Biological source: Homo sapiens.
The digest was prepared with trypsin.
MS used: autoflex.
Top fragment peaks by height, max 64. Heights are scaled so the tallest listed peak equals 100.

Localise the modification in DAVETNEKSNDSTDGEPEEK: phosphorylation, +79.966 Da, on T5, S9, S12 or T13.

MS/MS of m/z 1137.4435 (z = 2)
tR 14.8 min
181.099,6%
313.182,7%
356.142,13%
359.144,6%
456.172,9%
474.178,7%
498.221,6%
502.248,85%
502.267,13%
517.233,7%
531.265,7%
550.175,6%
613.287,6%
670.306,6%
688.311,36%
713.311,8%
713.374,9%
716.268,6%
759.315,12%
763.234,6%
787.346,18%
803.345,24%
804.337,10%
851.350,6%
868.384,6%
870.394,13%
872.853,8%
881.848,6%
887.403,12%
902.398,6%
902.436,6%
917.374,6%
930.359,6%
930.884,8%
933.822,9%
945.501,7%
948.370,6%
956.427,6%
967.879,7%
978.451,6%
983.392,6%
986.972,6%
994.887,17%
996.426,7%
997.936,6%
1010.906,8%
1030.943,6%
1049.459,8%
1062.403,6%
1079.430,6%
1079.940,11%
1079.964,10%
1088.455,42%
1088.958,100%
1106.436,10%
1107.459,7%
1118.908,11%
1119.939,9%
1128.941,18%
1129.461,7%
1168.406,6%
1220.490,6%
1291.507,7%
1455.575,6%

The peptide is DAVETNEKS[Phospho]NDSTDGEPEEK; the site is S9. The fragment evidence, y10 at 1106.436 and y11 at 1220.490, agrees with S9 but not with S12. b7 at 759.315 and b8 at 887.403: consistent with S9, not with T5. Evidence: y10 at 1106.436 and y11 at 1220.490. Fits S9. Does not fit T13.

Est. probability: 95%
Peaks accounted for:
1088.958: parent-H3PO4^2+ 13C
502.248: y4
1088.455: parent-H3PO4^2+
688.311: y6
803.345: y7
1128.941: parent-NH3^2+
994.887: y17^2+
356.142: internal EPE
870.394: b8-NH3
887.403: b8
759.315: b7
1079.940: y19^2+
1106.436: y10
956.427: b9-H3PO4
1030.943: y19-H3PO4^2+
670.306: y6-H2O
930.359: y16^2+
498.221: b5-H2O
613.287: y5-H2O
1220.490: y11